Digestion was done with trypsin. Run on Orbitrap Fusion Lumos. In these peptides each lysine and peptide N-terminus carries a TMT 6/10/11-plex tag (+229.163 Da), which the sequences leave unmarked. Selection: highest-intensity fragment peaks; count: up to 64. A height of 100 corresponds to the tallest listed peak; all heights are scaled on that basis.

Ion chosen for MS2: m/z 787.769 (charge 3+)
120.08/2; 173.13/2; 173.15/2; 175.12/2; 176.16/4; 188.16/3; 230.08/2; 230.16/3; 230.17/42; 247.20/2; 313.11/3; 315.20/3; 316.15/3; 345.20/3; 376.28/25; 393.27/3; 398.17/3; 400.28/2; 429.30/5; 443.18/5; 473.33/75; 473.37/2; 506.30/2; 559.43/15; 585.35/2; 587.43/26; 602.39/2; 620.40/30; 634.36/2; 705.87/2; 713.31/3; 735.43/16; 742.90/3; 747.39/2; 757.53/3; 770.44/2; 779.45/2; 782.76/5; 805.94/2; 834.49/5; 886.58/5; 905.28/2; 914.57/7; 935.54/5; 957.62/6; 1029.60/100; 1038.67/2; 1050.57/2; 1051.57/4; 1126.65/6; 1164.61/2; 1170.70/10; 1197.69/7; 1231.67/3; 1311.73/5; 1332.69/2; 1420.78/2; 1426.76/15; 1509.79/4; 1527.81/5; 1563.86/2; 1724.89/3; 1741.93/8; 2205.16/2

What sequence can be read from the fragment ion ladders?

The precursor is at m/z 787.769, its charge is 3+, and its neutral mass is 2360.285 Da.

y series (read from the C-terminus; start 19.018, water plus a proton):
y1 376.28: +357.26 = K(+229.16)
y2 473.33: +97.05 = P
y3 620.40: +147.07 = F
y4 735.43: +115.03 = D
y5 834.49: +99.06 = V
y6 935.54: +101.05 = T
y7 1050.57: +115.03 = D
y8 1164.61: +114.04 = N
y10 1332.69: +168.08 = a gap that could be A + P
Gap between the last y ion and the whole peptide (MH+): 1028.60 = an open gap

b ions in order from the N-terminus, measured from a proton (1.007):
b1 587.43: +586.42 = K(+229.16) with the terminal +229.16
b ion 914.57: +327.14 = an open gap
b ion 1029.60: +115.03 = D
b ion 1126.65: +97.05 = P
b ion 1197.69: +71.04 = A
b ion 1311.73: +114.04 = N
b ion 1426.76: +115.03 = D
b ion 1527.81: +101.05 = T

From these steps alone: K<327.14>DPANDTVDFPK.

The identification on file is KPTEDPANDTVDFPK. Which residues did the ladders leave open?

Gap 327.14 -> PTE (327.143)
Total: 2360.283 Da calculated, 2360.285 Da from the precursor.

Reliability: firm, 99%
Identified fragments: y1 376.28; y2 473.33; y3 620.40; y4 735.43; y5 834.49; y6 935.54; y7 1050.57; y8 1164.61; y10 1332.69; b1 587.43; b3(2+) 393.27; b4 914.57; b5 1029.60; b6 1126.65; b7 1197.69; b8 1311.73; b9 1426.76; b10 1527.81; y3-H2O 602.39; b5-H2O(2+) 506.30; b10-H2O 1509.79; a1 559.43; a3 757.53; a4 886.58; int ND 230.08; int DTV 316.15; int DPAN 398.17; int PTED 443.18; Imm-F 120.08; intact tag 230.17